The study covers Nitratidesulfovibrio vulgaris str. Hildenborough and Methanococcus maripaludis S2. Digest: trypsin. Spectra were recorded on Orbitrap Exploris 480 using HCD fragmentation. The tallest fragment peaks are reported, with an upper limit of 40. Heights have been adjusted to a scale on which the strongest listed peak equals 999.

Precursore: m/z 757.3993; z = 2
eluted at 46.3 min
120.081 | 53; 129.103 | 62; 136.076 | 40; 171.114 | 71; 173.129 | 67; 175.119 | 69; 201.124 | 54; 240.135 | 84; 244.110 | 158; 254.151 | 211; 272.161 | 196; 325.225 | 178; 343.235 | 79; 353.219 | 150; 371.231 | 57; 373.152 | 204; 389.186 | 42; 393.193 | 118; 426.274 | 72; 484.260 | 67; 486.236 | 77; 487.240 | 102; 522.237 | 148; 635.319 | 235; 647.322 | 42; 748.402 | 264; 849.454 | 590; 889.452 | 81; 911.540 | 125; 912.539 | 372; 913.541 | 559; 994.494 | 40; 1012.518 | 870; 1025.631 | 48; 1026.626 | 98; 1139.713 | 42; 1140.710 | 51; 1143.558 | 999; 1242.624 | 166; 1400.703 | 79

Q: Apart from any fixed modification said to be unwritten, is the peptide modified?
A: No modifications to list.

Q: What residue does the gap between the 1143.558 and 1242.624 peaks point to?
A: Between the peaks lies a gap of 99.066, matching valine (V), for which the residue mass is 99.068.

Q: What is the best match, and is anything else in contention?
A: LGTVMYTLLESMR
Estimated probability: 0.99

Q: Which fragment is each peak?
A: Imm-Y (136.076) | b2 (171.114) | internal TV-CO (173.129) | y1 (175.119) | internal TV (201.124) | b3-H2O (254.151) | b3 (272.161) | a4 (343.235) | b4-H2O (353.219) | b4 (371.231) | internal GTVM (389.186) | y3 (393.193) | b5-H2O (484.260) | y4 (522.237) | y5 (635.319) | b6-H2O (647.322) | y6 (748.402) | y7 (849.454) | y8 (1012.518) | y9 (1143.558) | y10 (1242.624) | y12 (1400.703)

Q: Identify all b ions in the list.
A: b2, b3 and b4.

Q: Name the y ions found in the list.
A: y1, y3, y4, y5, y6, y7, y8, y9, y10 and y12.